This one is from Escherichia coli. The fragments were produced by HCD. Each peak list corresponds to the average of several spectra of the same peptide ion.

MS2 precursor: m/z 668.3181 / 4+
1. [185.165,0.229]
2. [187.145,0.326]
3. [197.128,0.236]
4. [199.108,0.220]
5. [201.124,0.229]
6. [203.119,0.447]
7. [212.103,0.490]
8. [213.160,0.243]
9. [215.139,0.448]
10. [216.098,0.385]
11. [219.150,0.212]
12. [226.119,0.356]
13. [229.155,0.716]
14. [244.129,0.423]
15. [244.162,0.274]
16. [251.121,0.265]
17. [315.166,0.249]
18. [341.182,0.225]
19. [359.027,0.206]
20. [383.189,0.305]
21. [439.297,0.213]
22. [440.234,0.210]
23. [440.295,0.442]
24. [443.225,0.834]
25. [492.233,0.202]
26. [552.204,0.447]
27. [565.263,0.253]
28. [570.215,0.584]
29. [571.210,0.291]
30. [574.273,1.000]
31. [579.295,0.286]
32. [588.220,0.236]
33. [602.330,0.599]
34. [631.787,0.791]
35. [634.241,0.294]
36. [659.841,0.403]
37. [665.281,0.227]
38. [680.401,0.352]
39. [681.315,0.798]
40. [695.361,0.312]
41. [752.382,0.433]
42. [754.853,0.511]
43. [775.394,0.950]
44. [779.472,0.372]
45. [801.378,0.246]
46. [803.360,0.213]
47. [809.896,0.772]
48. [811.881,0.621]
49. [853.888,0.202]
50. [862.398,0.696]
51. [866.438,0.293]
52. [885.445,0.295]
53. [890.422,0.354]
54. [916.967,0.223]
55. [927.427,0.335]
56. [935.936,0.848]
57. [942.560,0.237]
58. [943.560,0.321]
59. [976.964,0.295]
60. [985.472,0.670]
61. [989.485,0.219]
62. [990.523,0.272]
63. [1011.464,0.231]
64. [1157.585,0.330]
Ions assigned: [(602.330, "y9²⁺"), (659.841, "y10²⁺"), (440.234, "y10³⁺"), (695.361, "y11²⁺"), (752.382, "y12²⁺"), (809.896, "y13²⁺"), (866.438, "y14²⁺"), (916.967, "y15²⁺"), (801.378, "y13-NH3²⁺"), (251.121, "a2")]
Sequences that fit:
- FMGEPEFTIDNADQYPEILRER [90%]
- EAGDNTIVFTNFVDFDSSWGHRR [5%]
Another sequence also explains some of the peaks.
Formula: C118H176N30O39S
Intensity explained: 15%
Bonds covered: 7 of 21
Taxon: Escherichia coli
Residues the ladder does not order: F1-F7, Q14-R22